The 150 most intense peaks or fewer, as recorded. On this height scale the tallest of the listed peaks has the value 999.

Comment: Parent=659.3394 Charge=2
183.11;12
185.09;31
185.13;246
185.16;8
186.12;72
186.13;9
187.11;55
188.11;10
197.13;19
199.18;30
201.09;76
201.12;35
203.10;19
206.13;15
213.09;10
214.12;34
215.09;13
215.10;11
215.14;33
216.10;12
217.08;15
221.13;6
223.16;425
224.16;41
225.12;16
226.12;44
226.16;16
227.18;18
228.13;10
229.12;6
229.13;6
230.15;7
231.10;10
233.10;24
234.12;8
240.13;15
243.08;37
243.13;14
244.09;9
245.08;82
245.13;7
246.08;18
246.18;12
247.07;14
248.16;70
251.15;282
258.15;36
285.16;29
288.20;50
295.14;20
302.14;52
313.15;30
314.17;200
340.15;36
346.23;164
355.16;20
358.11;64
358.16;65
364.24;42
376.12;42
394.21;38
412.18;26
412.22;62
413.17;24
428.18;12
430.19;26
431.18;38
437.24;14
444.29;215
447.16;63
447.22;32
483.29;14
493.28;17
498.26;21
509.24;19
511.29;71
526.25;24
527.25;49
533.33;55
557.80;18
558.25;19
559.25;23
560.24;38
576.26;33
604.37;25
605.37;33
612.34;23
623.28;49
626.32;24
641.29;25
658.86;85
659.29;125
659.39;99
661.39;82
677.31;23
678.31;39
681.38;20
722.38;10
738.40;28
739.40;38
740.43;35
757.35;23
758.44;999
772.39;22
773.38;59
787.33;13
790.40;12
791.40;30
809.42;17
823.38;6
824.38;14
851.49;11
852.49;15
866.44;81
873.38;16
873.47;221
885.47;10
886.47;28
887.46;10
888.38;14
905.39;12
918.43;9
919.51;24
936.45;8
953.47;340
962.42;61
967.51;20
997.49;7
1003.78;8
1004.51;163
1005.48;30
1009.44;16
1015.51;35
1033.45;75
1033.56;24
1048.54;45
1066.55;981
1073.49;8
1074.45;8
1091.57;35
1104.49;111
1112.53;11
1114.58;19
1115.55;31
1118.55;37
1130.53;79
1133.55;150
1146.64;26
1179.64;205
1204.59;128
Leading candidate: IAEMDPGASVVTK
Chance of being right: 0.99
Runners-up: n/a
PTMs: none
Molecular formula: C56H96N14O20S
Calculated monoisotopic mass: 1316.6646 Da
Error: -0.3 ppm
Cleavages seen: 9 of 12
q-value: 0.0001
Protein: PX domain-containing protein LEC1 (LEC1, Q06839)
Location: 685-697
Organism: Saccharomyces cerevisiae
Neutral mass: 1316.664 Da
Fragment assignments:
y2	248.16
y5	533.33
y6	604.37
y7	661.39
y8	758.44
y9	873.47
y9++	437.24
y10	1004.51
y11	1133.55
y12	1204.59
b2	185.13
b3	314.17
b5	560.24
y2-H2O	230.15
y8-H2O	740.43
y11-H2O	1115.55
internal GAS	216.10
internal PGA	226.12
internal ASV-H2O	240.13
internal ASV	258.15
internal PGAS	313.15
internal EMD-H2O	358.11
internal EMD	376.12
internal PGASV	412.22
internal AEMD	447.16
internal PGASVV	511.29
b2 isotope	186.13

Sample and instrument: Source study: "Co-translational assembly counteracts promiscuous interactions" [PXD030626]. organism=Saccharomyces cerevisiae. Strep-Tactin affinity pull-down eluates reduced (TCEP), alkylated (IAA), S-trap tryptic digestion, OASIS desalting; nano-LC C18 (50 cm) 90 min gradient, data-dependent HCD on Orbitrap Fusion Lumos. Proteolysis was carried out with trypsin. Mass spectrometer used: Orbitrap Fusion Lumos. Note that fragments of known charge are reported as if singly charged.